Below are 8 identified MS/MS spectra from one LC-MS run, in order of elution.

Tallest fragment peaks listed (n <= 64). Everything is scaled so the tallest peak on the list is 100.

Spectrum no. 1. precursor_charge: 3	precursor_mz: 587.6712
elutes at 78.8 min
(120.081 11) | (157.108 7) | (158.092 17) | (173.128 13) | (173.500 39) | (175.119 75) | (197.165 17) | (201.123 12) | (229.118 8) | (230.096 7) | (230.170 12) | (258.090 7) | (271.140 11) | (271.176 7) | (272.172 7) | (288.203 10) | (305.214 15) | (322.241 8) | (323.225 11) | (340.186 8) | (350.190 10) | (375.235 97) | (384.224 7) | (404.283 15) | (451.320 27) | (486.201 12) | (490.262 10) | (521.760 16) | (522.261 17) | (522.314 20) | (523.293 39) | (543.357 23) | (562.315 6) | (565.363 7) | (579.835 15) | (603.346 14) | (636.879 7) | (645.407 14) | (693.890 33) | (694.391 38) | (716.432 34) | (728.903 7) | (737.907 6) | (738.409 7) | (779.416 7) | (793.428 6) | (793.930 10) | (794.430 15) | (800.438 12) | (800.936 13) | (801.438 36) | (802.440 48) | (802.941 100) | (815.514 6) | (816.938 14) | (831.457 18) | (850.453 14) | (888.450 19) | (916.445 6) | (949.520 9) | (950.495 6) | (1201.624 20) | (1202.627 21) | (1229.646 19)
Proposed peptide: [TMTpro]-VRPC[Carbamidomethyl]IDLIDSLR
Estimated confidence: 99%
Could also be: none found
PTMs: a TMTpro tag on the N-terminus and carbamidomethylation on C4 | Order not shown by the fragments: P3-I5
Assignments:
(120.081 11) (unknown) | (157.108 7) (y1-H2O) | (158.092 17) (y1-NH3) | (173.128 13) (unknown) | (173.500 39) (unknown) | (175.119 75) (y1) | (197.165 17) (unknown) | (201.123 12) (unknown) | (229.118 8) (unknown) | (230.096 7) (unknown) | (230.170 12) (unknown) | (258.090 7) (unknown) | (271.140 11) (unknown) | (271.176 7) (y2-NH3) | (272.172 7) (unknown) | (288.203 10) (y2) | (305.214 15) (cleaved tag) | (322.241 8) (unknown) | (323.225 11) (unknown) | (340.186 8) (unknown) | (350.190 10) (unknown) | (375.235 97) (y3) | (384.224 7) (unknown) | (404.283 15) (b1) | (451.320 27) (unknown) | (486.201 12) (internal PC[Carbamidomethyl]ID) | (490.262 10) (y4) | (521.760 16) (unknown) | (522.261 17) (unknown) | (522.314 20) (unknown) | (523.293 39) (b6^2) | (543.357 23) (b2-NH3) | (562.315 6) (unknown) | (565.363 7) (unknown) | (579.835 15) (b7^2) | (603.346 14) (y5) | (636.879 7) (unknown) | (645.407 14) (unknown) | (693.890 33) (b9^2) | (694.391 38) (b9^2+i) | (716.432 34) (y6) | (728.903 7) (unknown) | (737.907 6) (unknown) | (738.409 7) (unknown) | (779.416 7) (unknown) | (793.428 6) (unknown) | (793.930 10) (unknown) | (794.430 15) (unknown) | (800.438 12) (b4-NH3) | (800.936 13) (unknown) | (801.438 36) (unknown) | (802.440 48) (unknown) | (802.941 100) (unknown) | (815.514 6) (unknown) | (816.938 14) (unknown) | (831.457 18) (y7) | (850.453 14) (unknown) | (888.450 19) (unknown) | (916.445 6) (unknown) | (949.520 9) (unknown) | (950.495 6) (unknown) | (1201.624 20) (y10) | (1202.627 21) (y10+i) | (1229.646 19) (unknown)

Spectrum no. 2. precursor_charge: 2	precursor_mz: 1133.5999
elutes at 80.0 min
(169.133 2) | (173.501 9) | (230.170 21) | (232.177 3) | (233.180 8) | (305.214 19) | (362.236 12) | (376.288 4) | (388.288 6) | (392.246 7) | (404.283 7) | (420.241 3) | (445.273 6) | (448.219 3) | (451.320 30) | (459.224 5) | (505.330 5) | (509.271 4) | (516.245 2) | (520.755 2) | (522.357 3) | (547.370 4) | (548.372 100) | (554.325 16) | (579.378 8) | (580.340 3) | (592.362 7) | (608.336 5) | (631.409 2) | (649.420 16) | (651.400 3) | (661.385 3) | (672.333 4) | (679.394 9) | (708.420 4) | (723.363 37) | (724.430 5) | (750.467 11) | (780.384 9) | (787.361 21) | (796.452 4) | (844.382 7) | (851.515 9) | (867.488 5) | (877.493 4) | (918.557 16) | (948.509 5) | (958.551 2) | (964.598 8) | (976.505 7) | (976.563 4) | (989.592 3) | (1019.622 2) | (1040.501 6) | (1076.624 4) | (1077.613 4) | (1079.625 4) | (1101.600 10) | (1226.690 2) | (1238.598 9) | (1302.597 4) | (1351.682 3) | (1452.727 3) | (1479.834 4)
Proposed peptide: [TMTpro]-GM[Oxidation]YDGPVFDLTTTPK[TMTpro]
Estimated confidence: 99%
Could also be: none found
PTMs: a TMTpro tag on the N-terminus, oxidation on M2 and a TMTpro tag on K15 | Order not shown by the fragments: P6-V7
Assignments:
(169.133 2) (unknown) | (173.501 9) (unknown) | (230.170 21) (unknown) | (232.177 3) (unknown) | (233.180 8) (unknown) | (305.214 19) (cleaved tag) | (362.236 12) (b1) | (376.288 4) (unknown) | (388.288 6) (unknown) | (392.246 7) (unknown) | (404.283 7) (unknown) | (420.241 3) (unknown) | (445.273 6) (b2-CH4SO) | (448.219 3) (unknown) | (451.320 30) (y1) | (459.224 5) (internal PVFD) | (505.330 5) (unknown) | (509.271 4) (b2) | (516.245 2) (unknown) | (520.755 2) (unknown) | (522.357 3) (unknown) | (547.370 4) (unknown) | (548.372 100) (y2) | (554.325 16) (unknown) | (579.378 8) (unknown) | (580.340 3) (unknown) | (592.362 7) (unknown) | (608.336 5) (b3-CH4SO) | (631.409 2) (y3-H2O) | (649.420 16) (y3) | (651.400 3) (unknown) | (661.385 3) (unknown) | (672.333 4) (b3) | (679.394 9) (unknown) | (708.420 4) (unknown) | (723.363 37) (b4-CH4SO) | (724.430 5) (unknown) | (750.467 11) (y4) | (780.384 9) (b5-CH4SO) | (787.361 21) (b4) | (796.452 4) (unknown) | (844.382 7) (b5) | (851.515 9) (y5) | (867.488 5) (unknown) | (877.493 4) (unknown) | (918.557 16) (unknown) | (948.509 5) (unknown) | (958.551 2) (unknown) | (964.598 8) (y6) | (976.505 7) (b7-CH4SO) | (976.563 4) (unknown) | (989.592 3) (unknown) | (1019.622 2) (unknown) | (1040.501 6) (b7) | (1076.624 4) (unknown) | (1077.613 4) (unknown) | (1079.625 4) (y7) | (1101.600 10) (prec-CH4SO^2) | (1226.690 2) (y8) | (1238.598 9) (b9-CH4SO) | (1302.597 4) (b9) | (1351.682 3) (b10-CH4SO) | (1452.727 3) (b11-CH4SO) | (1479.834 4) (y11)
Probably mixed in: [TMTpro]-SLSSPTVTLSAPLEGAK[TMTpro] [z=2] - b2 505.330, y2 522.357, y3 579.378, b3 592.362, b4 679.394, y4 708.420, b6 877.493, y6 918.557, b7 976.563, y7 989.592, y8 1076.624, b8 1077.613

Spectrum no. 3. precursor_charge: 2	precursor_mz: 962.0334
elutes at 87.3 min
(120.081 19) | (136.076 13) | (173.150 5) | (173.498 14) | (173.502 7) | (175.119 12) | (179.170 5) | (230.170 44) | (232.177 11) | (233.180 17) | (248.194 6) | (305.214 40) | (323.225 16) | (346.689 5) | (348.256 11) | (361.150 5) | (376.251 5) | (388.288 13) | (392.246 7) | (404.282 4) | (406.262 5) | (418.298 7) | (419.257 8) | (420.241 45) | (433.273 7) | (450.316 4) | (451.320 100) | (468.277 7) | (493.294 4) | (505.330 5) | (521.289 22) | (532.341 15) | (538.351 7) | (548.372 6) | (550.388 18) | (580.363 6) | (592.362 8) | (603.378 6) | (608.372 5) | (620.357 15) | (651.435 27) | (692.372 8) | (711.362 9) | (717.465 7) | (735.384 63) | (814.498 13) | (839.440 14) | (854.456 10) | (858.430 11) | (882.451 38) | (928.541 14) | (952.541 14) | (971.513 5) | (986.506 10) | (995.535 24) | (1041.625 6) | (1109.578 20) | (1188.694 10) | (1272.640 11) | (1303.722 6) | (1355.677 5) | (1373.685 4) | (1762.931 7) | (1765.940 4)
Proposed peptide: [TMTpro]-DTVDFLNYTVK[TMTpro]
Estimated confidence: 90%
Could also be: none found
PTMs: a TMTpro tag on the N-terminus and a TMTpro tag on K11 | Order not shown by the fragments: none
Assignments:
(120.081 19) (immonium F) | (136.076 13) (immonium Y) | (173.150 5) (unknown) | (173.498 14) (unknown) | (173.502 7) (unknown) | (175.119 12) (unknown) | (179.170 5) (unknown) | (230.170 44) (unknown) | (232.177 11) (unknown) | (233.180 17) (unknown) | (248.194 6) (unknown) | (305.214 40) (cleaved tag) | (323.225 16) (unknown) | (346.689 5) (unknown) | (348.256 11) (unknown) | (361.150 5) (unknown) | (376.251 5) (unknown) | (388.288 13) (unknown) | (392.246 7) (a1) | (404.282 4) (unknown) | (406.262 5) (unknown) | (418.298 7) (unknown) | (419.257 8) (unknown) | (420.241 45) (b1) | (433.273 7) (unknown) | (450.316 4) (unknown) | (451.320 100) (y1) | (468.277 7) (unknown) | (493.294 4) (a2) | (505.330 5) (unknown) | (521.289 22) (b2) | (532.341 15) (unknown) | (538.351 7) (unknown) | (548.372 6) (unknown) | (550.388 18) (y2) | (580.363 6) (unknown) | (592.362 8) (a3) | (603.378 6) (unknown) | (608.372 5) (unknown) | (620.357 15) (b3) | (651.435 27) (y3) | (692.372 8) (unknown) | (711.362 9) (unknown) | (717.465 7) (unknown) | (735.384 63) (b4) | (814.498 13) (y4) | (839.440 14) (unknown) | (854.456 10) (a5) | (858.430 11) (unknown) | (882.451 38) (b5) | (928.541 14) (y5) | (952.541 14) (unknown) | (971.513 5) (unknown) | (986.506 10) (unknown) | (995.535 24) (b6) | (1041.625 6) (y6) | (1109.578 20) (b7) | (1188.694 10) (y7) | (1272.640 11) (b8) | (1303.722 6) (y8) | (1355.677 5) (b9-H2O) | (1373.685 4) (b9) | (1762.931 7) (unknown) | (1765.940 4) (unknown)

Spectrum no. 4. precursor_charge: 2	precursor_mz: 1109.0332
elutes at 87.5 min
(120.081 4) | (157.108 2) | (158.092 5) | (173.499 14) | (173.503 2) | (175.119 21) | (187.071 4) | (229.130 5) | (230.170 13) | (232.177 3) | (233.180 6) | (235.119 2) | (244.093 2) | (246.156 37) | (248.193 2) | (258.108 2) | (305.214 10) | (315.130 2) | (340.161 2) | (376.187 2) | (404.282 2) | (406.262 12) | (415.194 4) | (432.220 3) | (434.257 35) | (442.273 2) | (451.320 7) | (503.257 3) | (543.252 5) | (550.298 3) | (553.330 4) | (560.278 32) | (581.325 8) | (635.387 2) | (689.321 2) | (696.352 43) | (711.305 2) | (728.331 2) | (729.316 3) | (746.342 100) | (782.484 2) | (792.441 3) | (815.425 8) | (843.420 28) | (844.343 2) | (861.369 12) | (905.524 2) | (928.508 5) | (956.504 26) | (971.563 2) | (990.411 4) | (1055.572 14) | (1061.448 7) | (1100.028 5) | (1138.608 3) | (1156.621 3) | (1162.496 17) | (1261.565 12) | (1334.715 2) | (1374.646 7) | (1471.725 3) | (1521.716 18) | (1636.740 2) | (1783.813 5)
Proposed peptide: [TMTpro]-EFDFLVTAEDGEGAGEAR
Estimated confidence: 99%
Could also be: none found
PTMs: a TMTpro tag on the N-terminus | Order not shown by the fragments: G15-E16
Assignments:
(120.081 4) (immonium F) | (157.108 2) (y1-H2O) | (158.092 5) (y1-NH3) | (173.499 14) (unknown) | (173.503 2) (unknown) | (175.119 21) (y1) | (187.071 4) (internal GE) | (229.130 5) (y2-NH3) | (230.170 13) (unknown) | (232.177 3) (unknown) | (233.180 6) (unknown) | (235.119 2) (unknown) | (244.093 2) (internal GEG) | (246.156 37) (y2) | (248.193 2) (unknown) | (258.108 2) (internal EGA) | (305.214 10) (cleaved tag) | (315.130 2) (internal GEGA) | (340.161 2) (unknown) | (376.187 2) (internal DFL) | (404.282 2) (unknown) | (406.262 12) (a1) | (415.194 4) (y4-NH3) | (432.220 3) (y4) | (434.257 35) (b1) | (442.273 2) (unknown) | (451.320 7) (unknown) | (503.257 3) (y5) | (543.252 5) (y6-NH3) | (550.298 3) (unknown) | (553.330 4) (a2) | (560.278 32) (y6) | (581.325 8) (b2) | (635.387 2) (unknown) | (689.321 2) (y7) | (696.352 43) (b3) | (711.305 2) (unknown) | (728.331 2) (y8-H2O) | (729.316 3) (y8-NH3) | (746.342 100) (y8) | (782.484 2) (unknown) | (792.441 3) (unknown) | (815.425 8) (a4) | (843.420 28) (b4) | (844.343 2) (y9-NH3) | (861.369 12) (y9) | (905.524 2) (unknown) | (928.508 5) (a5) | (956.504 26) (b5) | (971.563 2) (unknown) | (990.411 4) (y10) | (1055.572 14) (b6) | (1061.448 7) (y11) | (1100.028 5) (prec-H2O^2) | (1138.608 3) (b7-H2O) | (1156.621 3) (b7) | (1162.496 17) (y12) | (1261.565 12) (y13) | (1334.715 2) (unknown) | (1374.646 7) (y14) | (1471.725 3) (b10) | (1521.716 18) (y15) | (1636.740 2) (y16) | (1783.813 5) (y17)

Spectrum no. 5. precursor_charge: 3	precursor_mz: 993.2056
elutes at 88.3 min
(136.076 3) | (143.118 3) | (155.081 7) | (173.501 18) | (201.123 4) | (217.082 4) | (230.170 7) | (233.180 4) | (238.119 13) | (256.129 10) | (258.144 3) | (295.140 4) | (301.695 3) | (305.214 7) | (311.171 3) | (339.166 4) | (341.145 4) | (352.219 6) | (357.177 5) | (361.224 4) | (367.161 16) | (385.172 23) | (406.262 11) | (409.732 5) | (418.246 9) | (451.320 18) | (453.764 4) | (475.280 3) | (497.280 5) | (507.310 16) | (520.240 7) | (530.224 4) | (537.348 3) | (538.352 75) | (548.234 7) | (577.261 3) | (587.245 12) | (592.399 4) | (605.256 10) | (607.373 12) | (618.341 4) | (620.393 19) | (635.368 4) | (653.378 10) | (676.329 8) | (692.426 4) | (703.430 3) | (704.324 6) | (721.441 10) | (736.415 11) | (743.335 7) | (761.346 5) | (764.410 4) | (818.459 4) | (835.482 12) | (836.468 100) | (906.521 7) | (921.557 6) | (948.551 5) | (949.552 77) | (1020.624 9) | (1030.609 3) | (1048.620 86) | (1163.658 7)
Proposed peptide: [TMTpro]-TTLTDLVPGTEYGVGISAVM[Oxidation]NSK[TMTpro]
Estimated confidence: 90%
Could also be: none found
PTMs: a TMTpro tag on the N-terminus, oxidation on M20 and a TMTpro tag on K23 | Order not shown by the fragments: P8-N21
Assignments:
(136.076 3) (immonium Y) | (143.118 3) (unknown) | (155.081 7) (internal PG) | (173.501 18) (unknown) | (201.123 4) (internal IS) | (217.082 4) (internal TD) | (230.170 7) (unknown) | (233.180 4) (unknown) | (238.119 13) (internal PGT-H2O) | (256.129 10) (internal PGT) | (258.144 3) (internal GIS) | (295.140 4) (unknown) | (301.695 3) (unknown) | (305.214 7) (cleaved tag) | (311.171 3) (unknown) | (339.166 4) (unknown) | (341.145 4) (unknown) | (352.219 6) (unknown) | (357.177 5) (unknown) | (361.224 4) (unknown) | (367.161 16) (unknown) | (385.172 23) (internal PGTE) | (406.262 11) (b1) | (409.732 5) (unknown) | (418.246 9) (unknown) | (451.320 18) (y1) | (453.764 4) (unknown) | (475.280 3) (unknown) | (497.280 5) (unknown) | (507.310 16) (b2) | (520.240 7) (unknown) | (530.224 4) (unknown) | (537.348 3) (unknown) | (538.352 75) (y2) | (548.234 7) (internal PGTEY) | (577.261 3) (unknown) | (587.245 12) (unknown) | (592.399 4) (a3) | (605.256 10) (internal PGTEYG) | (607.373 12) (unknown) | (618.341 4) (unknown) | (620.393 19) (b3) | (635.368 4) (y3-NH3) | (653.378 10) (unknown) | (676.329 8) (unknown) | (692.426 4) (unknown) | (703.430 3) (b4-H2O) | (704.324 6) (unknown) | (721.441 10) (b4) | (736.415 11) (unknown) | (743.335 7) (unknown) | (761.346 5) (unknown) | (764.410 4) (y12-H2O^2) | (818.459 4) (b5-H2O) | (835.482 12) (unknown) | (836.468 100) (b5) | (906.521 7) (unknown) | (921.557 6) (a6) | (948.551 5) (unknown) | (949.552 77) (b6) | (1020.624 9) (a7) | (1030.609 3) (b7-H2O) | (1048.620 86) (b7) | (1163.658 7) (unknown)

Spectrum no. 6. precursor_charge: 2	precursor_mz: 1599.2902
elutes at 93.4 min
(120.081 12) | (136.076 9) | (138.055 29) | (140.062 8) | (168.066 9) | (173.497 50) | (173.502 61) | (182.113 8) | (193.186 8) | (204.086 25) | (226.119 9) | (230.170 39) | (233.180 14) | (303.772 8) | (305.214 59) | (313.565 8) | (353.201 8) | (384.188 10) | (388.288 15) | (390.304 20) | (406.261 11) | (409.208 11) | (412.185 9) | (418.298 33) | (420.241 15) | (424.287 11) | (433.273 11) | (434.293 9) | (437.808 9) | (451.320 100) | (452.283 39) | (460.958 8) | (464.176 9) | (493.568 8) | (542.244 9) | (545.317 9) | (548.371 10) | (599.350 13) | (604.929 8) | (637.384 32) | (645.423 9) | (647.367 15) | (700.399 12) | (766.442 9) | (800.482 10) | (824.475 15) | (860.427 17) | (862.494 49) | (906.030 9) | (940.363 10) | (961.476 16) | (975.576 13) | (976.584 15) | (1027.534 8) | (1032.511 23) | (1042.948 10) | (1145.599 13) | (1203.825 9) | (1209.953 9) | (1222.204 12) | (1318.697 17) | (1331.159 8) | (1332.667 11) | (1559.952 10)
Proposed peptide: [TMTpro]-FFTC[Carbamidomethyl]TAIGEPESIDWYNPQGEK[TMTpro]
Estimated confidence: 90%
Could also be: none found
PTMs: a TMTpro tag on the N-terminus, carbamidomethylation on C4 and a TMTpro tag on K22 | Order not shown by the fragments: G8-N17, P18-Q19, G20-E21
Assignments:
(120.081 12) (immonium F) | (136.076 9) (immonium Y) | (138.055 29) (unknown) | (140.062 8) (unknown) | (168.066 9) (unknown) | (173.497 50) (unknown) | (173.502 61) (unknown) | (182.113 8) (unknown) | (193.186 8) (unknown) | (204.086 25) (unknown) | (226.119 9) (unknown) | (230.170 39) (unknown) | (233.180 14) (unknown) | (303.772 8) (unknown) | (305.214 59) (cleaved tag) | (313.565 8) (unknown) | (353.201 8) (unknown) | (384.188 10) (unknown) | (388.288 15) (unknown) | (390.304 20) (unknown) | (406.261 11) (unknown) | (409.208 11) (unknown) | (412.185 9) (internal PQGE) | (418.298 33) (unknown) | (420.241 15) (unknown) | (424.287 11) (a1) | (433.273 11) (unknown) | (434.293 9) (y1-NH3) | (437.808 9) (unknown) | (451.320 100) (y1) | (452.283 39) (b1) | (460.958 8) (unknown) | (464.176 9) (unknown) | (493.568 8) (unknown) | (542.244 9) (internal PESID) | (545.317 9) (unknown) | (548.371 10) (unknown) | (599.350 13) (b2) | (604.929 8) (unknown) | (637.384 32) (y3) | (645.423 9) (unknown) | (647.367 15) (unknown) | (700.399 12) (b3) | (766.442 9) (unknown) | (800.482 10) (unknown) | (824.475 15) (unknown) | (860.427 17) (b4) | (862.494 49) (y5) | (906.030 9) (unknown) | (940.363 10) (unknown) | (961.476 16) (b5) | (975.576 13) (unknown) | (976.584 15) (unknown) | (1027.534 8) (unknown) | (1032.511 23) (b6) | (1042.948 10) (unknown) | (1145.599 13) (b7) | (1203.825 9) (unknown) | (1209.953 9) (unknown) | (1222.204 12) (unknown) | (1318.697 17) (unknown) | (1331.159 8) (unknown) | (1332.667 11) (unknown) | (1559.952 10) (unknown)

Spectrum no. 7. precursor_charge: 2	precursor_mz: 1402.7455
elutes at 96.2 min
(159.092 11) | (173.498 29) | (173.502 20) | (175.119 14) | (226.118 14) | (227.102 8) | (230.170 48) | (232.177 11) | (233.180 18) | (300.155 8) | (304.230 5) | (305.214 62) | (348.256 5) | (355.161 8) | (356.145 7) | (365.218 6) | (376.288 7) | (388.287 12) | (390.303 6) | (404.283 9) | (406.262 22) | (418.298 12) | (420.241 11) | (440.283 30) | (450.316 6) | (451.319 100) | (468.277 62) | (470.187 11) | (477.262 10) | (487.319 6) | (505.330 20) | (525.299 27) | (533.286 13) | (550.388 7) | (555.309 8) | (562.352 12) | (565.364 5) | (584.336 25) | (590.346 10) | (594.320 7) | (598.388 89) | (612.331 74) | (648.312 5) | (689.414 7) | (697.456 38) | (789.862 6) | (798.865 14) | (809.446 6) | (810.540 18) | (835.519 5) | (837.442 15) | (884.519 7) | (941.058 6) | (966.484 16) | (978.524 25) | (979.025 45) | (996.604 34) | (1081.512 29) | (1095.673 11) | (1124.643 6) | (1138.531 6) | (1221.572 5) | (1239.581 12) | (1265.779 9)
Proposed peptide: [TMTpro]-YGSPQEDGTWNGLVGELVFK[TMTpro]
Estimated confidence: 99%
Could also be: none found
PTMs: a TMTpro tag on the N-terminus and a TMTpro tag on K20 | Order not shown by the fragments: P4-Q5, W10-N11, G12-L13, G15-E16
Assignments:
(159.092 11) (immonium W) | (173.498 29) (unknown) | (173.502 20) (unknown) | (175.119 14) (unknown) | (226.118 14) (internal PQ) | (227.102 8) (unknown) | (230.170 48) (unknown) | (232.177 11) (unknown) | (233.180 18) (unknown) | (300.155 8) (internal GEL) | (304.230 5) (unknown) | (305.214 62) (cleaved tag) | (348.256 5) (unknown) | (355.161 8) (internal PQE) | (356.145 7) (unknown) | (365.218 6) (unknown) | (376.288 7) (unknown) | (388.287 12) (unknown) | (390.303 6) (unknown) | (404.283 9) (unknown) | (406.262 22) (unknown) | (418.298 12) (unknown) | (420.241 11) (unknown) | (440.283 30) (a1) | (450.316 6) (unknown) | (451.319 100) (y1) | (468.277 62) (b1) | (470.187 11) (internal PQED) | (477.262 10) (unknown) | (487.319 6) (unknown) | (505.330 20) (unknown) | (525.299 27) (b2) | (533.286 13) (unknown) | (550.388 7) (unknown) | (555.309 8) (unknown) | (562.352 12) (unknown) | (565.364 5) (unknown) | (584.336 25) (a3) | (590.346 10) (unknown) | (594.320 7) (b3-H2O) | (598.388 89) (y2) | (612.331 74) (b3) | (648.312 5) (unknown) | (689.414 7) (unknown) | (697.456 38) (y3) | (789.862 6) (unknown) | (798.865 14) (unknown) | (809.446 6) (a5) | (810.540 18) (y4) | (835.519 5) (unknown) | (837.442 15) (b5) | (884.519 7) (unknown) | (941.058 6) (unknown) | (966.484 16) (b6) | (978.524 25) (unknown) | (979.025 45) (unknown) | (996.604 34) (y6) | (1081.512 29) (b7) | (1095.673 11) (y7) | (1124.643 6) (unknown) | (1138.531 6) (b8) | (1221.572 5) (b9-H2O) | (1239.581 12) (b9) | (1265.779 9) (y9)

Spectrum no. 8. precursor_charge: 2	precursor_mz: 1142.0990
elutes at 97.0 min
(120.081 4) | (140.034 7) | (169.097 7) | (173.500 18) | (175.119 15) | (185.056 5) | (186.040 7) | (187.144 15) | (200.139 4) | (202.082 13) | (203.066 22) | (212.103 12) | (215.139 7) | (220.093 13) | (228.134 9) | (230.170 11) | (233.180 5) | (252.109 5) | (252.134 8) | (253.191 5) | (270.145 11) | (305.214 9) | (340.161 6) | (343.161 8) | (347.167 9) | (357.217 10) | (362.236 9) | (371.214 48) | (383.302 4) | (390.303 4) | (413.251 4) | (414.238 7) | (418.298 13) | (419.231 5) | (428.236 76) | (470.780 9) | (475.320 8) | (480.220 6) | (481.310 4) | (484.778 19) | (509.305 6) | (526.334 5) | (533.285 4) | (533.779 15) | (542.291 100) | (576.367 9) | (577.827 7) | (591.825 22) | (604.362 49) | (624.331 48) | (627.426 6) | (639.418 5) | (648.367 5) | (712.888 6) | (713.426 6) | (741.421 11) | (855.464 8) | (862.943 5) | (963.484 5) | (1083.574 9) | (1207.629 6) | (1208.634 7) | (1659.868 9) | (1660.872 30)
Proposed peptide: [TMTpro]-GFDPNQISVATLLFEGDR
Estimated confidence: 90%
Could also be: none found
PTMs: a TMTpro tag on the N-terminus | Order not shown by the fragments: P4-Q6, S8-E15, G16-D17
Assignments:
(120.081 4) (immonium F) | (140.034 7) (unknown) | (169.097 7) (unknown) | (173.500 18) (unknown) | (175.119 15) (y1) | (185.056 5) (unknown) | (186.040 7) (unknown) | (187.144 15) (unknown) | (200.139 4) (unknown) | (202.082 13) (unknown) | (203.066 22) (unknown) | (212.103 12) (unknown) | (215.139 7) (unknown) | (220.093 13) (unknown) | (228.134 9) (unknown) | (230.170 11) (unknown) | (233.180 5) (unknown) | (252.109 5) (unknown) | (252.134 8) (unknown) | (253.191 5) (unknown) | (270.145 11) (unknown) | (305.214 9) (cleaved tag) | (340.161 6) (unknown) | (343.161 8) (unknown) | (347.167 9) (y3) | (357.217 10) (unknown) | (362.236 9) (b1) | (371.214 48) (unknown) | (383.302 4) (unknown) | (390.303 4) (unknown) | (413.251 4) (unknown) | (414.238 7) (unknown) | (418.298 13) (unknown) | (419.231 5) (unknown) | (428.236 76) (unknown) | (470.780 9) (unknown) | (475.320 8) (unknown) | (480.220 6) (unknown) | (481.310 4) (a2) | (484.778 19) (unknown) | (509.305 6) (b2) | (526.334 5) (unknown) | (533.285 4) (unknown) | (533.779 15) (unknown) | (542.291 100) (unknown) | (576.367 9) (unknown) | (577.827 7) (unknown) | (591.825 22) (unknown) | (604.362 49) (unknown) | (624.331 48) (b3) | (627.426 6) (unknown) | (639.418 5) (unknown) | (648.367 5) (unknown) | (712.888 6) (unknown) | (713.426 6) (unknown) | (741.421 11) (unknown) | (855.464 8) (unknown) | (862.943 5) (unknown) | (963.484 5) (b6) | (1083.574 9) (unknown) | (1207.629 6) (y11) | (1208.634 7) (y11+i) | (1659.868 9) (y15) | (1660.872 30) (unknown)

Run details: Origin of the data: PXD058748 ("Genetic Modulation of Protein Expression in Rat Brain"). Biological source: Rattus norvegicus. Proteolytic enzyme: trypsin. MS/MS on Orbitrap Fusion, fragmentation by HCD.